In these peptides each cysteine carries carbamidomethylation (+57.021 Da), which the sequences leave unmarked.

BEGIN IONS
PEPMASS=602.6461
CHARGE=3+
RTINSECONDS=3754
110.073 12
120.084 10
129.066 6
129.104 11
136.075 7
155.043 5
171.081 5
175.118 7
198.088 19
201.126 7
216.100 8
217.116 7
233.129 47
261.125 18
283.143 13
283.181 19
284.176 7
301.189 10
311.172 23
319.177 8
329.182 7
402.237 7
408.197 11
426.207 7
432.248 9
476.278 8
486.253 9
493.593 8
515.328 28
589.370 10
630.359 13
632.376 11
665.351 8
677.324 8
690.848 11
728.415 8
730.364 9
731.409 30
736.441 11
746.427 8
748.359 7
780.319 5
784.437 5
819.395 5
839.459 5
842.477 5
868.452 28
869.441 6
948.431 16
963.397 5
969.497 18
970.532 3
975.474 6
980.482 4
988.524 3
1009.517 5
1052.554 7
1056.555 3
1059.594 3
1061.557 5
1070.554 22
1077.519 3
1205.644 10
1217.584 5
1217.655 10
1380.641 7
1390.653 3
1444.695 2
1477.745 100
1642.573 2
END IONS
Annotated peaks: 110.073: immonium H, 129.066: b2, 136.075: immonium Y, 175.118: y1, 198.088: b3-H2O, 216.100: b3, 233.129: internal PY-CO, 261.125: internal PY, 301.189: a4, 311.172: b4-H2O, 329.182: b4, 515.328: y4, 630.359: y5, 690.848: y11++, 730.364: y12-H2O++, 731.409: y6, 819.395: b8-H2O, 868.452: y7, 969.497: y8, 1052.554: y9-H2O, 1070.554: y9, 1477.745: y12
Proposed peptide: GASLPYFTTHTDLVQR
P(correct): 0.99
Mods: none | Elemental formula: C81H124N22O25 | Calculated mass: 1804.9108 Da | Precursor mass error: +3.1 ppm | Explained intensity: 56% | Bonds covered: 11 of 15 | Residues whose order the peaks leave open: G1-A2, Y6-F7, L13-Q15

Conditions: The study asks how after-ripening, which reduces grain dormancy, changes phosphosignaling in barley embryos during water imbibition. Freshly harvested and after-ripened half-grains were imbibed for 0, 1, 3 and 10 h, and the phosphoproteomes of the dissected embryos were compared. Embryos from imbibed half-grains were extracted in 8 M urea, digested with Lys-C and trypsin, and SDB-XC desalted. Phosphopeptides were enriched by HAMMOC titania tips and analysed by LC-MS/MS on a TripleTOF 5600. Conditions of this sample: organism: Hordeum vulgare; strain: Golden Promise; material: embryo; extract: phosphopeptide enrichment (HAMMOC, titania). For digestion, trypsin was used. Acquisition instrument: TripleTOF 5600.